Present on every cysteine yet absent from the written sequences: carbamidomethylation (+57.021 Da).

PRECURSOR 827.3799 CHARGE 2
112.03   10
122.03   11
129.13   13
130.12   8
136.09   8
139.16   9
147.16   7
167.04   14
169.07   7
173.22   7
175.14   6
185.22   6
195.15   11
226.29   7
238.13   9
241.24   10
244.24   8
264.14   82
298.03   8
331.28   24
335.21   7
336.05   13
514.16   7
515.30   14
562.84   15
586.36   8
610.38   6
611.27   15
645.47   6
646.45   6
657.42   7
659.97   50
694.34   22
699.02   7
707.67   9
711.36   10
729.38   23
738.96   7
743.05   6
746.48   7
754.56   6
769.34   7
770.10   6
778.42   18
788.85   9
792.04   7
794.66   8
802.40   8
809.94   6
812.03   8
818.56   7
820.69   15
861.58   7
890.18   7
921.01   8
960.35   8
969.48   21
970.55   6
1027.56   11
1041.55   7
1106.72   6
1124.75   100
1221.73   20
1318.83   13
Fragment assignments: {"y1 +K": 147.16, "y3 +PS": 331.28, "y5 +PS": 515.30, "y6 +A": 586.36, "y7 +A": 657.42, "y11": 1027.56, "y12 +P": 1124.75, "y12²⁺": 562.84, "y13 +P": 1221.73, "y13²⁺": 611.27, "y14 +P": 1318.83, "y14²⁺": 659.97, "y16²⁺ +PS[Phospho]": 792.04, "b2 +AP": 169.07, "b3 +S[Phospho]": 336.05, "y1-H2O": 129.13, "y8-NH3": 769.34, "y12-H2O": 1106.72, "y15-H3PO4²⁺": 694.34, "y16-H3PO4²⁺": 743.05, "b3-H3PO4": 238.13, "b4-H3PO4": 335.21, "b12-H3PO4": 1041.55, "a10": 969.48, "precursor-H3PO4²⁺": 778.42, "precursor-H2O²⁺": 818.56}
Rank 1: APS[Phospho]PPPPGSEAAPSPSK
How sure: 0.98
Other candidates: none found
Molecular formula: C69H109N18O27P
Error: +0.3 ppm
Bonds covered: 11 of 16
Protein match: Scavenger receptor class F member 2 (SCARF2, Q96GP6)
Protein positions: 685-701
Organism: Homo sapiens
Neutral mass: 1652.745 Da
Residues the ladder does not order: P7-E10, P13-S14, P15-S16

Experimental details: Species: Homo sapiens. Conditions of this sample: material: formalin-fixed paraffin-embedded brain tissue; clinical group: glioblastoma multiforme. MS instrument: Orbitrap Fusion Lumos. Fragment masses are of low resolution, good to about 0.5 m/z.